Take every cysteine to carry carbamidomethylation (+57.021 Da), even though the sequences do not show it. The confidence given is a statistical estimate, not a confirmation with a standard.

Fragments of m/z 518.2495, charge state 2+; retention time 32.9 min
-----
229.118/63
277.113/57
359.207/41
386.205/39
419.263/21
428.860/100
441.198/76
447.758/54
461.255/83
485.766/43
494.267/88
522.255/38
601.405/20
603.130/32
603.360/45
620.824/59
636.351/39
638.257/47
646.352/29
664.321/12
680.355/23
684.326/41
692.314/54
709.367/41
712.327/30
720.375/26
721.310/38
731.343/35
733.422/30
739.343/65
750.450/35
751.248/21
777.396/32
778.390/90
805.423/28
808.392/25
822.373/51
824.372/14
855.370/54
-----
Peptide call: EEPWFTAR
Estimated probability: 90%
Modifications: none
Precursor error: +2.2 ppm
Backbone bonds with an ion: 3 of 7
Protein's organism: Caulobacter vibrioides
Order not fixed by the main ion series: F5-R8
Explained peaks: {"494.27": "y4", "680.36": "y5", "777.40": "y6"}

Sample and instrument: The sample derives from Caulobacter vibrioides NA1000. The sample: strain: NA1000; medium: PYE. Digestion was done with trypsin. Instrument: timsTOF Pro.